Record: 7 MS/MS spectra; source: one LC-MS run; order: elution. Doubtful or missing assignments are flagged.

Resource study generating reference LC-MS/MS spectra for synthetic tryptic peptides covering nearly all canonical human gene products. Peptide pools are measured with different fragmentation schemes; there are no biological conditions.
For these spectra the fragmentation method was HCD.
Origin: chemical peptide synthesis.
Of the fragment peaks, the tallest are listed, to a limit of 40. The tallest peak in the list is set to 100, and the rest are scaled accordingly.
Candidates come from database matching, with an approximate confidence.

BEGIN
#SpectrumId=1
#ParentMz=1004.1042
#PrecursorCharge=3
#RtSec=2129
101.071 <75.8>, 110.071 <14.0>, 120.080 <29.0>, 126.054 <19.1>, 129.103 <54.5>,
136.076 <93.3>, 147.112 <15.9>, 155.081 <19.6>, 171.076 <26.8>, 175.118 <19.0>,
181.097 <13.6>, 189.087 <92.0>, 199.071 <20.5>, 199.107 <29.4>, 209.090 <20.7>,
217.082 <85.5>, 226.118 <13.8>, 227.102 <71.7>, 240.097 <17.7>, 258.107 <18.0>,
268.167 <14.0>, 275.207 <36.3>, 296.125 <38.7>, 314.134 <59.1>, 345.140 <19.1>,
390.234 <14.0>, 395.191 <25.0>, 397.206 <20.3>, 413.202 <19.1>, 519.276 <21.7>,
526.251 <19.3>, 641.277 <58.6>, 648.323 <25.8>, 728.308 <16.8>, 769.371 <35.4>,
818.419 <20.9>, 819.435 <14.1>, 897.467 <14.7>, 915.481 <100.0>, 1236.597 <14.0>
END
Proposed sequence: SEQPESVSTSDEGYYDSFSPGLEEDKK
Confidence: 90%
Modified residues: none; Elemental formula: C128H188N30O54; Explained intensity: 86%
Matched peaks:
* 101.071 = immonium Q
* 120.080 = immonium F
* 129.103 = y1-H2O
* 136.076 = immonium Y
* 147.112 = y1
* 155.081 = int(PG)
* 189.087 = a2
* 199.071 = b2-H2O
* 199.107 = int(PE-CO)
* 209.090 = int(PE-H2O)
* 217.082 = b2
* 226.118 = int(QP)
* 227.102 = int(PE)
* 240.097 = int(EQ-H2O)
* 258.107 = int(EQ)
* 268.167 = int(PGL)
* 275.207 = y2
* 296.125 = int(PES-H2O)
* 314.134 = int(PES)
* 345.140 = b3
* 390.234 = y3
* 397.206 = int(PGLE)
* 413.202 = int(PESV)
* 519.276 = y4
* 526.251 = int(PGLEE)
* 641.277 = int(PGLEED)
* 648.323 = y5
* 818.419 = y7
* 897.467 = y8-H2O
* 915.481 = y8
* 1236.597 = y11

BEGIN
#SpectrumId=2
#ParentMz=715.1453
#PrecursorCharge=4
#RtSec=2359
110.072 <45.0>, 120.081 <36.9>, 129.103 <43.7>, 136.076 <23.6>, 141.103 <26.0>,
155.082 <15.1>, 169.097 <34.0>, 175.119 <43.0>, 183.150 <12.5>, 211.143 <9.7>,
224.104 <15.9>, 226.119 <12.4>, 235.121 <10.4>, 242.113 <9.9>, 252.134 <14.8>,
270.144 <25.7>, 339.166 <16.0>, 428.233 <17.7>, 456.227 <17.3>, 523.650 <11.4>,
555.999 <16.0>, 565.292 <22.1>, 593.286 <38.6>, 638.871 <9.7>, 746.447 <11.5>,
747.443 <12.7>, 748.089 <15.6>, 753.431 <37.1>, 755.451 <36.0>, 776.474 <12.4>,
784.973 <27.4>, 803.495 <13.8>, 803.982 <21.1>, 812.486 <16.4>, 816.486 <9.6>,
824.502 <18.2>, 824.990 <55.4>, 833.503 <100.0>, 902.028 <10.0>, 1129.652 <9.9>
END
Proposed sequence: GSPATSVPGMGLHPPGPPLARPILPRER
Confidence: 60%
Matched peaks:
* 110.072 = immonium H
* 141.103 = int(PA-CO)
* 155.082 = int(PG)
* 169.097 = int(PA)
* 175.119 = y1
* 183.150 = int(PL-CO)
* 211.143 = int(PL)
* 224.104 = b3-H2O
* 235.121 = int(HP)
* 242.113 = b3
* 252.134 = int(PPG)
* 270.144 = int(PAT)
* 456.227 = int(PGMGL)
* 523.650 = y14^3
* 555.999 = y15^3
* 593.286 = int(PGMGLH)
* 753.431 = y21^3
* 784.973 = y14^2
* 824.502 = y15-H2O^2
* 824.990 = y15-NH3^2
* 833.503 = y15^2
* 902.028 = y16^2

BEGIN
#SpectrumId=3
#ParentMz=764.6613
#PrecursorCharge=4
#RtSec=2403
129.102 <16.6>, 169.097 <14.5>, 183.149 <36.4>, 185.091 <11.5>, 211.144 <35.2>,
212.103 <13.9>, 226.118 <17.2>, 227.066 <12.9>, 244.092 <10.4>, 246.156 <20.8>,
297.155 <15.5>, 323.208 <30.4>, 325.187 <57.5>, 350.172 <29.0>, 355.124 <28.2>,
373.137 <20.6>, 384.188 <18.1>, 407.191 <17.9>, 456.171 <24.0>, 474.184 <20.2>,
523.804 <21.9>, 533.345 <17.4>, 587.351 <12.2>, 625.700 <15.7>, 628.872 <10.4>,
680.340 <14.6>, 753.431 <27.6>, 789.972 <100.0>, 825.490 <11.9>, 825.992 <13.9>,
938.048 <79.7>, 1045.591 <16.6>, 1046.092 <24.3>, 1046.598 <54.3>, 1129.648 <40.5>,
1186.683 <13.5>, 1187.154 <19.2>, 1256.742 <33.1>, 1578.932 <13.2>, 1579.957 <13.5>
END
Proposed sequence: EDQTPLNPASQPQAPPKPIPSFKVLEAR
Confidence: 90%
Modified residues: none; Elemental formula: C137H219N37O42; Explained intensity: 88%
Matched peaks:
* 169.097 = int(PA)
* 183.149 = int(PL-CO)
* 185.091 = int(PS)
* 211.144 = int(PL)
* 212.103 = int(NP)
* 226.118 = int(QP)
* 227.066 = b2-H2O
* 244.092 = int(DQ)
* 246.156 = y2
* 297.155 = int(PQA)
* 323.208 = int(PPK)
* 325.187 = int(PLN)
* 355.124 = b3-H2O
* 373.137 = b3
* 384.188 = int(PASQ)
* 456.171 = b4-H2O
* 474.184 = b4
* 523.804 = y9^2
* 533.345 = int(PPKPI)
* 587.351 = y5
* 625.700 = y17^3
* 628.872 = y11^2
* 753.431 = y21^3
* 789.972 = y14^2
* 825.490 = y15^2
* 825.992 = y15^2 13C
* 938.048 = y17^2
* 1045.591 = y19^2
* 1046.092 = y19^2 13C
* 1046.598 = y9
* 1129.648 = y21^2
* 1256.742 = y11
* 1578.932 = y14

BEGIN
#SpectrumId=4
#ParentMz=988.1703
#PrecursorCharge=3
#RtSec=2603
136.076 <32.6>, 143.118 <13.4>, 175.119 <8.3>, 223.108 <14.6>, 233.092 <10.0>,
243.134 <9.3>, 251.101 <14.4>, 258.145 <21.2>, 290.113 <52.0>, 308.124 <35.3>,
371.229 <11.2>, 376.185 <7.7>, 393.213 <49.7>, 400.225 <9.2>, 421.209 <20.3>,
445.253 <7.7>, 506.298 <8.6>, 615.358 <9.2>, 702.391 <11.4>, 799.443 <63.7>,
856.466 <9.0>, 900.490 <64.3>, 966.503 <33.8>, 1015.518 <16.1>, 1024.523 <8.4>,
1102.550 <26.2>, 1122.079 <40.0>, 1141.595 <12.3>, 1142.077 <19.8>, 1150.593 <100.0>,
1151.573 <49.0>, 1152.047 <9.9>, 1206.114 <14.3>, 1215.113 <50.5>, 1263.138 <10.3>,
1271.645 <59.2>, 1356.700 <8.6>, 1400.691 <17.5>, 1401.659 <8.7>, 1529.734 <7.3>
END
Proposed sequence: YSGILEGPVDRPVLSNYSDTPSGLVNGR
Confidence: 99%
Modified residues: none; Elemental formula: C129H204N36O44; Explained intensity: 84%
Matched peaks:
* 136.076 = immonium Y
* 175.119 = y1
* 223.108 = a2
* 233.092 = b2-H2O
* 243.134 = int(LE)
* 251.101 = b2
* 258.145 = int(SGI)
* 290.113 = b3-H2O
* 308.124 = b3
* 371.229 = int(SGIL)
* 393.213 = a4
* 400.225 = y8^2
* 421.209 = b4
* 445.253 = y4
* 615.358 = y6
* 702.391 = y7
* 799.443 = y8
* 900.490 = y9
* 966.503 = y18^2
* 1015.518 = y10
* 1102.550 = y11
* 1122.079 = y21^2
* 1142.077 = y22-NH3^2
* 1150.593 = y22^2
* 1206.114 = y23-H2O^2
* 1215.113 = y23^2
* 1263.138 = y24-NH3^2
* 1271.645 = y24^2
* 1356.700 = y26^2

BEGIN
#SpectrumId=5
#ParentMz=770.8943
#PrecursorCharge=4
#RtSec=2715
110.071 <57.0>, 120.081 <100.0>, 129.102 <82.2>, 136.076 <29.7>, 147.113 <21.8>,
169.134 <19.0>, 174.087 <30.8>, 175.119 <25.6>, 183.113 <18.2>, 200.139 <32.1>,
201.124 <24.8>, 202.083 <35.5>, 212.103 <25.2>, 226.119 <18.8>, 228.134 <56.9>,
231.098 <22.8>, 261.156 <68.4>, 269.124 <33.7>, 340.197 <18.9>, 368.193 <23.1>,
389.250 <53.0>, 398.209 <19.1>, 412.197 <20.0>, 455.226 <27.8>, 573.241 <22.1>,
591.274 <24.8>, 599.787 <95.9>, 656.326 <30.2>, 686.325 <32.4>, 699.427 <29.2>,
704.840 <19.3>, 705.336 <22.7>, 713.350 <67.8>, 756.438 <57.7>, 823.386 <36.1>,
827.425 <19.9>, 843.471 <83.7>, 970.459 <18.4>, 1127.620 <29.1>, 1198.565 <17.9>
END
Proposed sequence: NSSFHLHFLDLNLNATEGNLSGPNVKNK
Confidence: 99%
Modified residues: none; Elemental formula: C135H210N40O43; Explained intensity: 86%
Matched peaks:
* 110.071 = immonium H
* 120.081 = immonium F
* 129.102 = y1-H2O
* 147.113 = y1
* 174.087 = a2
* 183.113 = int(LS-H2O)
* 200.139 = int(LN-CO)
* 201.124 = int(LS)
* 202.083 = b2
* 212.103 = int(PN)
* 228.134 = int(LN)
* 231.098 = int(TE)
* 261.156 = y2
* 269.124 = int(GPN)
* 368.193 = int(GPNV)
* 389.250 = y3
* 412.197 = b7^2
* 573.241 = b5
* 591.274 = b10-NH3^2
* 599.787 = b10^2
* 656.326 = b11^2
* 686.325 = b6
* 704.840 = b12-NH3^2
* 705.336 = b12-NH3^2 13C
* 713.350 = b12^2
* 756.438 = y7
* 823.386 = b7
* 843.471 = y8
* 970.459 = b8
* 1127.620 = y11
* 1198.565 = b10

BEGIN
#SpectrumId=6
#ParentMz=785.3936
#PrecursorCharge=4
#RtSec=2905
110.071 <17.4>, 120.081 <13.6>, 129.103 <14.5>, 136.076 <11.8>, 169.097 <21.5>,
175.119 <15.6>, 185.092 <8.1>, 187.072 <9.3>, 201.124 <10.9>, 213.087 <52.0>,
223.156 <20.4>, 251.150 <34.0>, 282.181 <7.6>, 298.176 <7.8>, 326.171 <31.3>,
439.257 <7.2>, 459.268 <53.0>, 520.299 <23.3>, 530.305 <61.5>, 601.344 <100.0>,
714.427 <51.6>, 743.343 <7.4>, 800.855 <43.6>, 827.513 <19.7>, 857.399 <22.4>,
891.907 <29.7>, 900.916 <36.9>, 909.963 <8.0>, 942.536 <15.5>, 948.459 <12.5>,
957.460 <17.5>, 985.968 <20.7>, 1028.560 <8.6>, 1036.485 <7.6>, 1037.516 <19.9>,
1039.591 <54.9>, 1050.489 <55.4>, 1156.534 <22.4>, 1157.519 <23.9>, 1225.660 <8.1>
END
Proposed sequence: HLC(+57.02)MEC(+57.02)LGTRLNDISLGEPDLLAAGVQR
Confidence: 99%
Modified residues: carbamidomethylation on C3 and carbamidomethylation on C6; Elemental formula: C131H220N40O43S3; Explained intensity: 86%
Matched peaks:
* 110.071 = immonium H
* 175.119 = y1
* 185.092 = int(PD-CO)
* 187.072 = int(GE)
* 201.124 = int(IS)
* 213.087 = int(PD)
* 223.156 = a2
* 251.150 = b2
* 326.171 = int(PDL)
* 439.257 = int(PDLL)
* 459.268 = y4
* 520.299 = y10^2
* 530.305 = y5
* 601.344 = y6
* 714.427 = y7
* 743.343 = b12^2
* 800.855 = b13^2
* 827.513 = y8
* 857.399 = b14^2
* 891.907 = b15-H2O^2
* 900.916 = b15^2
* 942.536 = y9
* 948.459 = b16-H2O^2
* 957.460 = b16^2
* 985.968 = b17^2
* 1039.591 = y10
* 1050.489 = b18^2
* 1156.534 = b20^2
* 1225.660 = y12

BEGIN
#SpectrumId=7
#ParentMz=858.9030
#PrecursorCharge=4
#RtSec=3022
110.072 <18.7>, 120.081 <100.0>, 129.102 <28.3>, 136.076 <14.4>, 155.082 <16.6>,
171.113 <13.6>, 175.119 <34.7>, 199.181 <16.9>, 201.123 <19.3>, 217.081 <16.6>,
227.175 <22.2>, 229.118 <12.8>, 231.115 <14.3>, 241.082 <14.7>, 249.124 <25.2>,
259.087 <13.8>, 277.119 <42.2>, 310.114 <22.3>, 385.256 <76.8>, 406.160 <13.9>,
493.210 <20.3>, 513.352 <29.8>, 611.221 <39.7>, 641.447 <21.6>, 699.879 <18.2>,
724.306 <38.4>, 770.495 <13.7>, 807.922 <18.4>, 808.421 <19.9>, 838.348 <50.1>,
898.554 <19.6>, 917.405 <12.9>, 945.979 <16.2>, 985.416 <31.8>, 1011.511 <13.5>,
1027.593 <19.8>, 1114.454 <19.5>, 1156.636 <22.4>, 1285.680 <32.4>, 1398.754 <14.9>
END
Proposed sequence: DGHWDINFEEAVEFESEIEEEQEKKPLR
Confidence: 99%
Modified residues: none; Elemental formula: C151H222N38O54; Explained intensity: 83%
Matched peaks:
* 110.072 = immonium H
* 120.081 = immonium F
* 171.113 = int(AV)
* 175.119 = y1
* 201.123 = int(DI-CO)
* 217.081 = int(ES)
* 229.118 = int(DI)
* 249.124 = int(FE-CO)
* 277.119 = int(FE)
* 310.114 = b3
* 385.256 = y3
* 406.160 = int(FEE)
* 493.210 = b8^2
* 513.352 = y4
* 611.221 = b5
* 641.447 = y5
* 699.879 = y11^2
* 724.306 = b6
* 770.495 = y6
* 807.922 = y13^2
* 808.421 = y13^2 13C
* 838.348 = b7
* 898.554 = y7
* 945.979 = y15^2
* 985.416 = b8
* 1027.593 = y8
* 1114.454 = b9
* 1156.636 = y9
* 1285.680 = y10
* 1398.754 = y11